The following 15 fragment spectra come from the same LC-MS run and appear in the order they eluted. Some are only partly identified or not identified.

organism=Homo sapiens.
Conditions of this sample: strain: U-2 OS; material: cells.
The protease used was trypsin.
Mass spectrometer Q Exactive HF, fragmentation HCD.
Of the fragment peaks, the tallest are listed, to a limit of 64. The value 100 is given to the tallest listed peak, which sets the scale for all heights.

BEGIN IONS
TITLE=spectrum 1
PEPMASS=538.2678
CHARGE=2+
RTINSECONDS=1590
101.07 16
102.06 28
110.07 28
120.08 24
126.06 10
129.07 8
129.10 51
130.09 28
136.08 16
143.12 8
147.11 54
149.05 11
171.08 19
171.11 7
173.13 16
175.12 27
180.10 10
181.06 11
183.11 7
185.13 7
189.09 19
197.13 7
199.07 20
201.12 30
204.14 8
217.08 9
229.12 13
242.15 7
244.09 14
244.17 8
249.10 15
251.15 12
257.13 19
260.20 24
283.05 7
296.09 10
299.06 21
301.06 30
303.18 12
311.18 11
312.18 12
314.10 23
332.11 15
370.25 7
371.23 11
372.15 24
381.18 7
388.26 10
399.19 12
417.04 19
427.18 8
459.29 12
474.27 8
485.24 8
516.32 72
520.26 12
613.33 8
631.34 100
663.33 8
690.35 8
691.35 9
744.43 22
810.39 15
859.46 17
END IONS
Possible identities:
  ESDLN(deam)GAQIK [0.99]
Explained intensity: 58%
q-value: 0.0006
Species: Homo sapiens
Order not shown by the fragments: E1-S2
Peak identities:
101.07 → immonium Q
102.06 → a_1
129.07 → int GA
129.10 → y_1-H2O
130.09 → y_1-NH3
147.11 → y_1
189.09 → a_2
199.07 → b_2-H2O
201.12 → int DL-CO
217.08 → b_2
229.12 → int DL
242.15 → int QI
244.09 → int N(deam)GA
257.13 → int GAQ
260.20 → y_2
314.10 → b_3-H2O
332.11 → b_3
370.25 → y_3-H2O
371.23 → y_3-NH3
372.15 → int N(deam)GAQ
388.26 → y_3
427.18 → b_4-H2O
459.29 → y_4
516.32 → y_5
631.34 → y_6
744.43 → y_7
859.46 → y_8

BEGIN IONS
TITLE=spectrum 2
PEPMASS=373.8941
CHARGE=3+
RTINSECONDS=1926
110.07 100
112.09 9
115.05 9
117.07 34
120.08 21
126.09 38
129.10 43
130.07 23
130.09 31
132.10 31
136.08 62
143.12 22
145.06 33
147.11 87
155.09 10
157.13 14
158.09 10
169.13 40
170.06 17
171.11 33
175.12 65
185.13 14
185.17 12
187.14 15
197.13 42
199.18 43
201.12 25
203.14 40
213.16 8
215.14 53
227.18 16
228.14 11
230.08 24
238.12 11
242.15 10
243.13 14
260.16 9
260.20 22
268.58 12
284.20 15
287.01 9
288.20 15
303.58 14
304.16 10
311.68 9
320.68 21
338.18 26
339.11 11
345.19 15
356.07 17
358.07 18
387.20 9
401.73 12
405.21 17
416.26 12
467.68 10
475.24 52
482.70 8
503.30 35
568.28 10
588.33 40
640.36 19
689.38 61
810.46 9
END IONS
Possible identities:
  PVIAVHSGIAR [0.99]
Explained intensity: 25%
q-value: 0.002
Species: Homo sapiens
Order not shown by the fragments: P1-V2, A4-V5, G8-A10
Peak identities:
110.07 → immonium H
112.09 → immonium R-NH3
158.09 → y_1-NH3
169.13 → a_2
175.12 → y_1
197.13 → b_2
242.15 → int GIA
284.20 → int VIA
311.68 → y_6-H2O^2
320.68 → y_6^2
416.26 → y_4
503.30 → y_5
640.36 → y_6
810.46 → y_8

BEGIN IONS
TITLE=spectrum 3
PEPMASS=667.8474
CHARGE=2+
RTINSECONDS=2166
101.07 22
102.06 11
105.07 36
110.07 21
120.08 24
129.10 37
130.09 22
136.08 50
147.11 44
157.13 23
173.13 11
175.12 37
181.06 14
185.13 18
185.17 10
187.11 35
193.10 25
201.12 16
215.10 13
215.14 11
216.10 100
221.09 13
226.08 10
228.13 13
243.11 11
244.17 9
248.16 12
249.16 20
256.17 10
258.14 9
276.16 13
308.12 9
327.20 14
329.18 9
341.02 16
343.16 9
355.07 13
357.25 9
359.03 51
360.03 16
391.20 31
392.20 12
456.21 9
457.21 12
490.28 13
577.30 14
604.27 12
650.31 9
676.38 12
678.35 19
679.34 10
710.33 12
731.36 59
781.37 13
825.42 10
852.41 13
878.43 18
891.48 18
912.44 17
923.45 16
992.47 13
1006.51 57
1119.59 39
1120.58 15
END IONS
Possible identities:
  SQLN(deam)SQSVEITK [0.99]
Explained intensity: 30%
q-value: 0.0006
Species: Homo sapiens
Order not shown by the fragments: S1-Q2, S5-Q6, S7-V8, E9-I10
Peak identities:
101.07 → immonium Q
102.06 → immonium E
129.10 → y_1-H2O
130.09 → y_1-NH3
147.11 → y_1
216.10 → b_2
248.16 → y_2
329.18 → b_3
490.28 → y_4
676.38 → y_6
891.48 → y_8
1006.51 → y_9
1119.59 → y_10

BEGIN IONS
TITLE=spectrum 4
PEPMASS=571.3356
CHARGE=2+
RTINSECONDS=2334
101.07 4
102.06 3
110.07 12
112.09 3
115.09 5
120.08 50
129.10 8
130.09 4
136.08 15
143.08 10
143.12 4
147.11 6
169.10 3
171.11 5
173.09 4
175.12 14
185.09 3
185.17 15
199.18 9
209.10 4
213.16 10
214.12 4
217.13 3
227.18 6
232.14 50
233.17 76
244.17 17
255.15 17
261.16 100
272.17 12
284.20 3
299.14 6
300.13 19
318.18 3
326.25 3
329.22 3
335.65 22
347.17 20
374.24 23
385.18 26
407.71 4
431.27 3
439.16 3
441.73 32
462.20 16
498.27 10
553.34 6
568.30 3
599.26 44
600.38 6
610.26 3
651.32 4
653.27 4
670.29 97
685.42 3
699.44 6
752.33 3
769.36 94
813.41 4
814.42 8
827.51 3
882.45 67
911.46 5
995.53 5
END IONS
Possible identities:
  AAATQVAVSVPK [0.75]
Peak identities:
101.07 → immonium Q
115.09 → a_2
129.10 → y_1-H2O
130.09 → y_1-NH3
143.08 → b_2
147.11 → y_1
214.12 → b_3
244.17 → y_2
600.38 → y_6
699.44 → y_7
827.51 → y_8

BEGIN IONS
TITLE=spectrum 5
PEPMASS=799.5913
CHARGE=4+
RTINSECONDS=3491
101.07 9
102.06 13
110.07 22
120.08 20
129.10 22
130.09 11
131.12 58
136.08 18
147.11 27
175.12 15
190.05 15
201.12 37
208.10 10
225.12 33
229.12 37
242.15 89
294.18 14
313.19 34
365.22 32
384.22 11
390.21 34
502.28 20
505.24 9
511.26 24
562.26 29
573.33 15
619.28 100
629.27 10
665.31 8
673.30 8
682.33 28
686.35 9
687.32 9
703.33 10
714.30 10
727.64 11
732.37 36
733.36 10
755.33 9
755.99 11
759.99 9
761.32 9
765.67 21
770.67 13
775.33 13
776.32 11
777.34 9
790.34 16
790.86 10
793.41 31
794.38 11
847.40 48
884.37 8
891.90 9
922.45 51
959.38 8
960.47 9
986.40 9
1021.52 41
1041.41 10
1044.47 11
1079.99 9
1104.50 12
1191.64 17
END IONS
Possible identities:
  LQAALDDEEAGGRPAM(ox)EPGNGSLDLGGDSAGR with an iron(III) ion in place of three protons (+52.911 Da) (unlocalised) [0.35]
  LQAALDDEEAGGRPAMEP(ox)GNGSLDLGGDSAGR, carrying an iron(III) ion in place of three protons (+52.911 Da) at an undetermined site [0.05]
Peak identities under the best match:
101.07 → immonium Q
102.06 → immonium E
175.12 → y_1
225.12 → b_2-NH3
242.15 → b_2
313.19 → b_3
384.22 → b_4
390.21 → y_4
505.24 → y_5
562.26 → y_6
619.28 → y_7
732.37 → y_8
847.40 → y_9
960.47 → y_10

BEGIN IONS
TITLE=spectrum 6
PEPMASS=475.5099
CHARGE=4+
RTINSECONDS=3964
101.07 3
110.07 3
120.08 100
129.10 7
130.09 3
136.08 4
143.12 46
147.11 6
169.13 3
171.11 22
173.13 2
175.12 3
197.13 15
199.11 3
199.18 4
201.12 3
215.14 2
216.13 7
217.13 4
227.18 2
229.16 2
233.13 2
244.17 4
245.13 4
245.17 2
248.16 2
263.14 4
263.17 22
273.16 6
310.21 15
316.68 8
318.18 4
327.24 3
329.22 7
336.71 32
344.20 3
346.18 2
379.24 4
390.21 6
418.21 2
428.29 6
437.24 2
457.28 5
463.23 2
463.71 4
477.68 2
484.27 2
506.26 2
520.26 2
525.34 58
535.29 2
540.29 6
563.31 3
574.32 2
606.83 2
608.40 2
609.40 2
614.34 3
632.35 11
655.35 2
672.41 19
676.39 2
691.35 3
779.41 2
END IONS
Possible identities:
  PIHDLDLQPYLHNVPK [0.55]
Peak identities:
101.07 → immonium Q
110.07 → immonium H
129.10 → y_1-H2O
130.09 → y_1-NH3
136.08 → immonium Y
147.11 → y_1
244.17 → y_2
346.18 → b_6^2
457.28 → y_4
463.23 → b_4
484.27 → y_8^2
691.35 → b_6

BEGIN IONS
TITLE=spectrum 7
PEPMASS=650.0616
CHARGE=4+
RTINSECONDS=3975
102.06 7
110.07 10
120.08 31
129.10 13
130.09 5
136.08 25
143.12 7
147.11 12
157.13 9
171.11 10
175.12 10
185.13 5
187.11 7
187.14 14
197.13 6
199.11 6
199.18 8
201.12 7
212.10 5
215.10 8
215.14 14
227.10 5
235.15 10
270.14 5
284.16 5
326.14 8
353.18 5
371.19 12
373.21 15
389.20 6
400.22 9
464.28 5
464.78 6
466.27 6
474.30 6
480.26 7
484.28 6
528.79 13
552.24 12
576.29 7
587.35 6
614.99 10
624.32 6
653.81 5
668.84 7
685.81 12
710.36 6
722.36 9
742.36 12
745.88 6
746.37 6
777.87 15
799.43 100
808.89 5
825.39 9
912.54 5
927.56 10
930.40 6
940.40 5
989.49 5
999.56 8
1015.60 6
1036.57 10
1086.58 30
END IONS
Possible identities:
  PNNPEFSSGLAIAM(ox)YHLDNHPEK [0.99]
Explained intensity: 32%
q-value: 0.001
Species: Homo sapiens
Order not shown by the fragments: P1-N2, P4-E5, F6-G9, A13-Y15, H16-D18, N19-H20, P21-E22
Peak identities:
102.06 → immonium E
110.07 → immonium H
120.08 → immonium F
129.10 → y_1-H2O
130.09 → y_1-NH3
136.08 → immonium Y
147.11 → y_1
187.11 → y_3^2
212.10 → b_2
326.14 → b_3
373.21 → y_3
552.24 → b_5
624.32 → y_5
653.81 → y_11-CH4SO^2
685.81 → y_11^2
742.36 → y_12^2
777.87 → y_13^2
930.40 → b_9
989.49 → y_8

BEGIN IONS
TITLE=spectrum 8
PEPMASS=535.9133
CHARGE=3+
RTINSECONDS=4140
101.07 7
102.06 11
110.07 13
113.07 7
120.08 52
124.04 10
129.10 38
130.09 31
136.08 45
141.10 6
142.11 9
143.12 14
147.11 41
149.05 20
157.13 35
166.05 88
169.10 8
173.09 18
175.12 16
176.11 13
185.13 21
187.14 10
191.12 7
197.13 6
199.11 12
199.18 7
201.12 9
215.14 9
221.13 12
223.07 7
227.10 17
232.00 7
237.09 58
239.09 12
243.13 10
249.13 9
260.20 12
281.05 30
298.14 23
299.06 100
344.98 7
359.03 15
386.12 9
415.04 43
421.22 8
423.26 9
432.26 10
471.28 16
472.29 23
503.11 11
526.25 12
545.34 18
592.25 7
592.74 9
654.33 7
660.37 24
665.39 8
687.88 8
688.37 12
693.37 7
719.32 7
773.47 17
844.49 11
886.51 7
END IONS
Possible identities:
  GM(ox)LREDAVLEYLK, carrying an iron(III) ion in place of three protons (+52.911 Da) at an undetermined site [0.40]
Peak identities:
102.06 → immonium E
129.10 → y_1-H2O
130.09 → y_1-NH3
136.08 → immonium Y
147.11 → y_1
260.20 → y_2
386.12 → b_6^2
423.26 → y_3
592.25 → b_10^2
592.74 → b_10^2 13C
665.39 → y_5

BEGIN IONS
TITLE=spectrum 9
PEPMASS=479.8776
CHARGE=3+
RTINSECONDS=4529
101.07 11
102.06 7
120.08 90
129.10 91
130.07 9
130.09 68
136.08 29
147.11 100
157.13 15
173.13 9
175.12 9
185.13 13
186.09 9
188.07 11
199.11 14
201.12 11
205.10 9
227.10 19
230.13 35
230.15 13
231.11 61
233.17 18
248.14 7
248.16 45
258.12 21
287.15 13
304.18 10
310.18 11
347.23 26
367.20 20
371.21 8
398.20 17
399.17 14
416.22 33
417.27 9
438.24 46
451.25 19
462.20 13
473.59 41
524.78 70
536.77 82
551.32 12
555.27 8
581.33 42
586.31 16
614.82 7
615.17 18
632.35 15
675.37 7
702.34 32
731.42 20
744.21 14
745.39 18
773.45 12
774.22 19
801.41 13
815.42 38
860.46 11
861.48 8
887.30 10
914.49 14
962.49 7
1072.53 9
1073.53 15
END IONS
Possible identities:
  IFDSEEILAGYK + an iron(III) ion in place of three protons (+52.911 Da) (site open) [0.90]
Species: Homo sapiens
Peak identities:
102.06 → immonium E
120.08 → immonium F
129.10 → y_1-H2O
130.09 → y_1-NH3
136.08 → immonium Y
147.11 → y_1
233.17 → a_2
310.18 → y_2
367.20 → y_3
438.24 → y_4
551.32 → y_5
774.22 → b_6
887.30 → b_7

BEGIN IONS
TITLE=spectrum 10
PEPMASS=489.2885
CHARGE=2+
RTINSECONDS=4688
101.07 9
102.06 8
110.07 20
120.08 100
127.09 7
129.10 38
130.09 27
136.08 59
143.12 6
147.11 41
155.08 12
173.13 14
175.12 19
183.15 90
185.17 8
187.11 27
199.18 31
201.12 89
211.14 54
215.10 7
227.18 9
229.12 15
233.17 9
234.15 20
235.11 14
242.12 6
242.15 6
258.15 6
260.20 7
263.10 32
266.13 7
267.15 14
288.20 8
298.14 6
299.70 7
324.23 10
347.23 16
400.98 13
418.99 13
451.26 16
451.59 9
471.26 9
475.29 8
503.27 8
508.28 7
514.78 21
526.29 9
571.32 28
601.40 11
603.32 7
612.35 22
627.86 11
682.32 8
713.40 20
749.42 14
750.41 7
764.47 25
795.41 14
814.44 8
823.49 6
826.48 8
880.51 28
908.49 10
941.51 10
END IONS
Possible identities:
  PGSYLISIK [0.85]
Explained intensity: 20%
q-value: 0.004
Species: Homo sapiens
Peptide ends: one end was not made by the enzyme
Order not shown by the fragments: Y4-I6
Peak identities:
127.09 → a_2
129.10 → y_1-H2O
130.09 → y_1-NH3
136.08 → immonium Y
147.11 → y_1
155.08 → b_2
242.12 → b_3
260.20 → y_2
347.23 → y_3
823.49 → y_7
880.51 → y_8

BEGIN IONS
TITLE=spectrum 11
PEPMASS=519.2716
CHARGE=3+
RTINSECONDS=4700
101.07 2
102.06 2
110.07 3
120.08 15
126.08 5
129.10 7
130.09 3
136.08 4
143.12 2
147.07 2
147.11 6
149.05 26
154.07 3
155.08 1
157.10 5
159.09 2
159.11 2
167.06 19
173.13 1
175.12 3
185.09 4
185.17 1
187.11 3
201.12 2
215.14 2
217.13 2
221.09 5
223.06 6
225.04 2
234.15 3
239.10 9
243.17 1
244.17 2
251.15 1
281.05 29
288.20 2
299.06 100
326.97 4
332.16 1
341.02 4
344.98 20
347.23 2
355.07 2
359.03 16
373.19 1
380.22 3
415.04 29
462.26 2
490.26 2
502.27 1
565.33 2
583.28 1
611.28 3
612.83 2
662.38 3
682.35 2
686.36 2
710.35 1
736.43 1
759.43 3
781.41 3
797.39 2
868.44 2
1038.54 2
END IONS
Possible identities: no confident match

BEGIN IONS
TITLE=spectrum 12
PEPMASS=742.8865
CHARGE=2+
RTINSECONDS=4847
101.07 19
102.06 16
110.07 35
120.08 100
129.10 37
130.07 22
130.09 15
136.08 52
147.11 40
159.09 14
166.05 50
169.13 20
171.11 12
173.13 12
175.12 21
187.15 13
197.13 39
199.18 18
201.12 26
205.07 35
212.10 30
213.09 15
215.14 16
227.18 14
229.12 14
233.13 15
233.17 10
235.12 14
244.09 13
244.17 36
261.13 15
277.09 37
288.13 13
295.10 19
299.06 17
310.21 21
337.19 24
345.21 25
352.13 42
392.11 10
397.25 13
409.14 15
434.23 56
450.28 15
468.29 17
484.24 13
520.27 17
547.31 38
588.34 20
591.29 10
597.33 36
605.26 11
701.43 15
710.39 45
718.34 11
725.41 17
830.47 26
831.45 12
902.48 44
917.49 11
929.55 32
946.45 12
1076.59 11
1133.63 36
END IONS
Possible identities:
  M(ox)GFGFVEIGSVTPK [0.90]
Explained intensity: 33%
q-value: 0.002
Species: Homo sapiens
Order not shown by the fragments: M1-G2, G9-V11
Peak identities:
102.06 → immonium E
120.08 → immonium F
129.10 → y_1-H2O
130.09 → y_1-NH3
147.11 → y_1
205.07 → b_2
244.17 → y_2
288.13 → b_3-CH4SO
345.21 → y_3
352.13 → b_3
588.34 → y_6
591.29 → b_6-CH4SO
701.43 → y_7
830.47 → y_8
929.55 → y_9
1076.59 → y_10
1133.63 → y_11

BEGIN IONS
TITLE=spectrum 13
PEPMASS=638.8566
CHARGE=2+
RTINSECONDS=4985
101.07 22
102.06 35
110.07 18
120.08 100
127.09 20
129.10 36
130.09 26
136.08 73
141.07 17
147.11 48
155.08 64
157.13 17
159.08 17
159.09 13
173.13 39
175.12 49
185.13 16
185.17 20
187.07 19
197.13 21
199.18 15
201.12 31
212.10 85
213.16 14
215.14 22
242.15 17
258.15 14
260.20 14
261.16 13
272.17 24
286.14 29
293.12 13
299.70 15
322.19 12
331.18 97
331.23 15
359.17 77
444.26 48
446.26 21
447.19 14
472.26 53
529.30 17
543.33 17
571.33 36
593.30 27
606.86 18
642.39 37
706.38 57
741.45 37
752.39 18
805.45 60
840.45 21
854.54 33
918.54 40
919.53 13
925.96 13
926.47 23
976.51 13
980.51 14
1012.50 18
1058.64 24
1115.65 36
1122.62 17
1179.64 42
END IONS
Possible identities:
  PGGFLVIM(ox)DALK [0.99]
Explained intensity: 69%
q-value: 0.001
Species: Homo sapiens
Order not shown by the fragments: none
Peak identities:
120.08 → immonium F
127.09 → a_2
129.10 → y_1-H2O
130.09 → y_1-NH3
147.11 → y_1
155.08 → b_2
157.13 → int AL-CO
159.08 → int DA-CO
185.13 → int AL
185.17 → int LV-CO
187.07 → int DA
212.10 → b_3
213.16 → int LV
260.20 → y_2
261.16 → int FL
331.18 → a_4
331.23 → y_3
359.17 → b_4
444.26 → a_5
446.26 → y_4
447.19 → int IM(ox)DA
472.26 → b_5
529.30 → y_5-CH4SO
543.33 → a_6
571.33 → b_6
593.30 → y_5
606.86 → precursor-CH4SO^2
642.39 → y_6-CH4SO
706.38 → y_6
741.45 → y_7-CH4SO
805.45 → y_7
854.54 → y_8-CH4SO
918.54 → y_8
1058.64 → y_10-CH4SO
1115.65 → y_11-CH4SO
1122.62 → y_10
1179.64 → y_11

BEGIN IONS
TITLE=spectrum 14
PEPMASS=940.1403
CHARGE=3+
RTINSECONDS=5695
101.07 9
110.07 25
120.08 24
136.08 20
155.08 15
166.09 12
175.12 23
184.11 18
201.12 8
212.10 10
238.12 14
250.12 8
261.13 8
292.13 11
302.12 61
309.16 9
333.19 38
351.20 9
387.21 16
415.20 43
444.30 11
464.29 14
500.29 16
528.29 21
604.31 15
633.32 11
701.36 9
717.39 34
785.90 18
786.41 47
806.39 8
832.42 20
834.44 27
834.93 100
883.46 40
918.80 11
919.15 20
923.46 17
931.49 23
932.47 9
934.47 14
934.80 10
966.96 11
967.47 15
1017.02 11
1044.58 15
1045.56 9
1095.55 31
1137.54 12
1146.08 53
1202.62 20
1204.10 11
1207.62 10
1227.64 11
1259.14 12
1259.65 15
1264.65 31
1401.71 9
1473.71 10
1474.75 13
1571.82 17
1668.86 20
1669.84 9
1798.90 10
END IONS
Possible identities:
  PGM(ox)LLTGTVSSLEDHGYLVDIGVDGTR [0.95]
  P(ox)GMLLTGTVSSLEDHGYLVDIGVDGTR [0.05]
Explained intensity: 56%
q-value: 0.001
Species: Homo sapiens
Order not shown by the fragments: P1-G2, G7-V9, S11-D14, G22-D24, G25-T26
Peak identities under the best match:
110.07 → immonium H
136.08 → immonium Y
155.08 → b_2
175.12 → y_1
201.12 → int TV
238.12 → b_3-CH4SO
261.13 → int M(ox)L
302.12 → b_3
333.19 → y_3
351.20 → b_4-CH4SO
387.21 → a_4
415.20 → b_4
464.29 → b_5-CH4SO
500.29 → a_5
528.29 → b_5
604.31 → y_6
701.36 → y_13^2
717.39 → y_7
806.39 → b_16^2
832.42 → y_8
923.46 → y_17^2
931.49 → y_9
934.47 → precursor-NH3^3
966.96 → y_18^2
967.47 → y_18^2 13C
1044.58 → y_10
1095.55 → y_21^2
1137.54 → y_22-NH3^2
1146.08 → y_22^2
1202.62 → y_23^2
1207.62 → y_11
1259.14 → y_24^2
1264.65 → y_12
1401.71 → y_13

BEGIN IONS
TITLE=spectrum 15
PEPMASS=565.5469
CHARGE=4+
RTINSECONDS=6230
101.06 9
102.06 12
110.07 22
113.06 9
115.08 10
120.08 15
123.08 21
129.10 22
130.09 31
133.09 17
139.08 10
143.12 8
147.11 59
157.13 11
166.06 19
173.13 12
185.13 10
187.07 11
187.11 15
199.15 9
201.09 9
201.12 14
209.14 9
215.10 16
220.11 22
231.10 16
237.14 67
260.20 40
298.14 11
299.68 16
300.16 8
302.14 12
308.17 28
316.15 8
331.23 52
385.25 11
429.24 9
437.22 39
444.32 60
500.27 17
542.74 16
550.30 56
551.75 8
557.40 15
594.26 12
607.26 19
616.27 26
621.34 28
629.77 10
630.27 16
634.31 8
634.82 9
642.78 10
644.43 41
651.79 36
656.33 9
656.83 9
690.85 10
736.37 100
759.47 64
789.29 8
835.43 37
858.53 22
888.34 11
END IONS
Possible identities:
  VHAELADVLTEAVVDSILAIK with an iron(III) ion in place of three protons (+52.911 Da) (unlocalised) [0.90]
Species: Homo sapiens
Peak identities:
102.06 → immonium E
110.07 → immonium H
129.10 → y_1-H2O
130.09 → y_1-NH3
147.11 → y_1
157.13 → int LA-CO
173.13 → int SI-CO
185.13 → int LA
187.11 → int VD-CO
199.15 → int VV
201.09 → int AE
201.12 → int SI
209.14 → a_2
215.10 → int VD
231.10 → int TE
237.14 → b_2
260.20 → y_2
298.14 → int DSI-H2O
300.16 → int EAV
302.14 → int TEA
308.17 → b_3
316.15 → int DSI
331.23 → y_3
385.25 → int SILA
429.24 → int DSIL
437.22 → b_4
444.32 → y_4
542.74 → b_10-H2O^2
550.30 → b_5
551.75 → b_10^2
557.40 → y_5
607.26 → b_11-H2O^2
616.27 → b_11^2
621.34 → b_6
642.78 → b_12-H2O^2
644.43 → y_6
651.79 → b_12^2
759.47 → y_7
789.29 → b_7
858.53 → y_8
888.34 → b_8